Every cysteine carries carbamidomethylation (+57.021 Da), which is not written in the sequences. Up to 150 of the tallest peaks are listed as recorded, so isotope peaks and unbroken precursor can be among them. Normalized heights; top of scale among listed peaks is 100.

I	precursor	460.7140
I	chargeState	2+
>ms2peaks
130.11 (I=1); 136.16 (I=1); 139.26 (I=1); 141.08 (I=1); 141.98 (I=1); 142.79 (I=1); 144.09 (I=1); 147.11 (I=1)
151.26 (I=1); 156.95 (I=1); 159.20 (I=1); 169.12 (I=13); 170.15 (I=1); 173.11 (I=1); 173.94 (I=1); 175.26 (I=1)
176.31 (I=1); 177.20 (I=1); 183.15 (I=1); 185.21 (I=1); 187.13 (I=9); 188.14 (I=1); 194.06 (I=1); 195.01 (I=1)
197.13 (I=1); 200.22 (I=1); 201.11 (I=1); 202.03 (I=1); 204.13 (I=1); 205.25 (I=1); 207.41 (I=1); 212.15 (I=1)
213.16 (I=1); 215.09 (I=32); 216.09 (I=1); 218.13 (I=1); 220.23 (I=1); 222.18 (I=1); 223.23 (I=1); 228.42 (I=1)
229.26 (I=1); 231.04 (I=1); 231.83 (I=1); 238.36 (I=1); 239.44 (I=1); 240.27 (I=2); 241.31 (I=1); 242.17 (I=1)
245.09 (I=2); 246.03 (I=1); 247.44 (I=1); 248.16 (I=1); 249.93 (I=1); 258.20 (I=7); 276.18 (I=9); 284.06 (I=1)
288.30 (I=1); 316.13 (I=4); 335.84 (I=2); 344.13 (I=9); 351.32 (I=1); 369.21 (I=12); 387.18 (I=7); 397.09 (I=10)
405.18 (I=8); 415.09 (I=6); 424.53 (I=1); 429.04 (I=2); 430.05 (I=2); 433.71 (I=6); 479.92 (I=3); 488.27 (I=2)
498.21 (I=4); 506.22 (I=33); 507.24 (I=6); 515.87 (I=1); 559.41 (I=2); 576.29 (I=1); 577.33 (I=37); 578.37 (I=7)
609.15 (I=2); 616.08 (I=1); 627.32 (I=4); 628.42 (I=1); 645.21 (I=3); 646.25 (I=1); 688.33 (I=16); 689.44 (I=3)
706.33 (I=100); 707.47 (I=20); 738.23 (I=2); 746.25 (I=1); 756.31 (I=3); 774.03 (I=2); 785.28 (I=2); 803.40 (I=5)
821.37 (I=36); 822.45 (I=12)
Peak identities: [(276.18, "y2"), (405.18, "y3"), (506.22, "y4"), (577.33, "y5"), (706.33, "y6"), (821.37, "y7"), (215.09, "b2"), (344.13, "b3"), (415.09, "b4"), (645.21, "b6"), (258.20, "y2-H2O"), (559.41, "y5-H2O"), (688.33, "y6-H2O"), (803.40, "y7-H2O"), (397.09, "b4-H2O"), (498.21, "b5-H2O"), (627.32, "b6-H2O"), (756.31, "b7-H2O"), (187.13, "a2"), (316.13, "a3"), (507.24, "y4+i"), (578.37, "y5+i"), (628.42, "b6-H2O+i"), (646.25, "b6+i"), (689.44, "y6-H2O+i"), (707.47, "y6+i"), (822.45, "y7+i")]
Match: VDEATQ(deam)EK [firm]
PTMs: deamidation on Q6 | Formula: C37H61N9O18 | Calculated mass: 919.4135 Da | Error: -0.0 ppm | Matched intensity: 82% | Cleavages seen: 6 of 7 | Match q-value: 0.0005 | Protein match: Ribonuclease R (rnr, O32231) | Protein's organism: Bacillus subtilis | Order taken from the database: E7-K8

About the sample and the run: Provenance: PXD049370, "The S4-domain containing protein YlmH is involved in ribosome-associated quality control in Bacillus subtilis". Taxon: Bacillus subtilis subsp. subtilis str. 168. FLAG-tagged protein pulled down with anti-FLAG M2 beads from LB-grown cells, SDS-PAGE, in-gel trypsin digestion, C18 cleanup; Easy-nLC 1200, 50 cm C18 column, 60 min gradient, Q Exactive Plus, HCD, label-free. Conditions of this sample: strain: 168; material: cells; medium: LB; extract: anti-FLAG affinity pull-down, in-gel tryptic digest. The peptides come from proteins digested with trypsin. Analysis was carried out on Q Exactive Plus. Fragment masses are of low resolution, good to about 0.5 m/z.